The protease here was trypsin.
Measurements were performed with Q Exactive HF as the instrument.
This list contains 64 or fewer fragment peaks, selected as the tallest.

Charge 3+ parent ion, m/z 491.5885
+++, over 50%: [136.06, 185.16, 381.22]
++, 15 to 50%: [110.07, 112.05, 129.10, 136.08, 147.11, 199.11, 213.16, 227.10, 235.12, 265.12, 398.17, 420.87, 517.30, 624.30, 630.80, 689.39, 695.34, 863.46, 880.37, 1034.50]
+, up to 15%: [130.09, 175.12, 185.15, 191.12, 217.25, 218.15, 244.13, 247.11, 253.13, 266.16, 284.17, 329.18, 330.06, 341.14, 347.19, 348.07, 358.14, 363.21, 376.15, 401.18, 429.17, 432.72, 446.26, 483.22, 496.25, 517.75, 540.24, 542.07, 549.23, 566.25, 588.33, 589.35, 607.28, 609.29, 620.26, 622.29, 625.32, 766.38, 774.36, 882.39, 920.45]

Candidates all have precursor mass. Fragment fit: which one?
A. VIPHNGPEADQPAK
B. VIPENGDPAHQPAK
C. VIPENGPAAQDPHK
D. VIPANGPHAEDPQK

VIPENGPAAQDPHK, candidate C. Series b and y, matched ions: 4 for A, 8 for B, 13 for C and 4 for D.

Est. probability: 0.99
Ions assigned: 110.07 immonium H, 129.10 y1-H2O, 130.09 y1-NH3, 147.11 y1, 185.16 a2, 191.12 y3^2, 199.11 internal PE-CO, 213.16 b2, 227.10 internal PE, 235.12 internal PH, 266.16 y2-H2O, 284.17 y2, 341.14 internal PEN, 363.21 y3-H2O, 381.22 y3, 398.17 internal PENG, 420.87 y12^3, 483.22 internal PAAQD, 496.25 y4, 517.75 y10^2, 566.25 internal PENGPA, 607.28 y5-NH3, 622.29 y12-NH3^2, 624.30 y5, 630.80 y12^2, 695.34 y6, 766.38 y7, 920.45 y9, 1034.50 y10
Apparently also in the isolation window: EYTAAVEAK, charge 2, m/z 491.25; its peaks: 218.15 y2, 347.19 y3, 446.26 y4, 517.30 y5, 588.33 y6, 689.39 y7